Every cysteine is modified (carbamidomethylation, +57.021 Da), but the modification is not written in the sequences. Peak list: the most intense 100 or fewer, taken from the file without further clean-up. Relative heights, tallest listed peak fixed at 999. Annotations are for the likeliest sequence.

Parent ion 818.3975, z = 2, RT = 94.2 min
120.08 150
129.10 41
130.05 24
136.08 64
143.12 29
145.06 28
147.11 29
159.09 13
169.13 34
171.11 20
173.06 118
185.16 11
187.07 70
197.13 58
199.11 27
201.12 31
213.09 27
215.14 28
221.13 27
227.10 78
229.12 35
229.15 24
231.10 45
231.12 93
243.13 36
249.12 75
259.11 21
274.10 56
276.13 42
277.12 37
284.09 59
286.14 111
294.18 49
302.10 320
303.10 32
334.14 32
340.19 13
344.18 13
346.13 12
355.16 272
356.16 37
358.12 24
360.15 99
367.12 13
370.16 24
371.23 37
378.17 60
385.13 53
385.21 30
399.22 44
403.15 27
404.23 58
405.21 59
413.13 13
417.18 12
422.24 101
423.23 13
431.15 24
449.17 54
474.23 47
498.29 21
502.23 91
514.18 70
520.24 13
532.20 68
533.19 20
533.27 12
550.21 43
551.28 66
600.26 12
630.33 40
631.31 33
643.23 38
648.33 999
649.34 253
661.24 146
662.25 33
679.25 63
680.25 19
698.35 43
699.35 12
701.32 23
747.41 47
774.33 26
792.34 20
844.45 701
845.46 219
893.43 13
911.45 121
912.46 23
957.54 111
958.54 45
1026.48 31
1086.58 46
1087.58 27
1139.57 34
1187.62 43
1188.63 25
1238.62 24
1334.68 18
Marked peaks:
y5: 648.33
y7: 844.45
b3: 302.10
PEQ internal: 355.16
y5 13C: 649.34
y7 13C: 845.46
imm(F): 120.08
b6-H2O: 661.24
b2: 173.06
y8: 957.54
y3: 422.24
EFT-H2O internal: 360.15
PEQF internal: 502.23
PE internal: 227.10
FT internal: 249.12
GE internal: 187.07
b5-H2O: 532.20
y4: 551.28
b6: 679.25
EFT internal: 378.17
y3-NH3: 405.21
b3-H2O: 284.09
y3-H2O: 404.23
PV internal: 197.13
a3: 274.10
b4: 449.17
y2: 294.18
y9: 1086.58
y8 13C: 958.54
TE internal: 231.10
PVPEQF internal: 698.35
y10: 1187.62
b5: 550.21
QF internal: 276.13
y1-H2O: 129.10
y5-H2O: 630.33
EF internal: 277.12
PEQ internal 13C: 356.16
EI internal: 243.13
PV-CO internal: 169.13
b6-H2O 13C: 662.25
y5-NH3: 631.31
GEF internal: 334.14
b3 13C: 303.10
y1: 147.11
EI-CO internal: 215.14
a2: 145.06
FT-CO internal: 221.13
TE-H2O internal: 213.09
y9 13C: 1087.58
PE-CO internal: 199.11
b7-H2O: 774.33
y10 13C: 1188.63
EF-H2O internal: 259.11
b7: 792.34
y11: 1334.68
TEI internal: 344.18
EIP internal: 340.19
PVPEQF internal 13C: 699.35
y4-H2O: 533.27
Proposed peptide: DGEFTEIPVPEQFK
Reliability: secure
Theoretical neutral mass: 1634.7828 Da
Precursor mass error: -1.4 ppm
Share of listed intensity explained: 80%
Cleavages seen: 11 of 13
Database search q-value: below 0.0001
Taxon: Danio rerio
Precursor neutral mass: 1634.780 Da

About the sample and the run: Taxonomy: Danio rerio. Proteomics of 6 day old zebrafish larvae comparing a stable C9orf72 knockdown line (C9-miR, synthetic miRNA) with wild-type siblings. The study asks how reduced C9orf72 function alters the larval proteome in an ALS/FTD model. Larvae lysed, TCA/acetone precipitation, urea, DTT reduction, iodoacetamide alkylation, trypsin digestion, C18 ZipTip cleanup; Easy-nLC II nanoLC on C18 column coupled to Q Exactive, data-dependent top17, 140 min gradient. The sample: material: whole larvae; time: 6 days post fertilization. Digested with trypsin. Acquisition instrument: Q Exactive.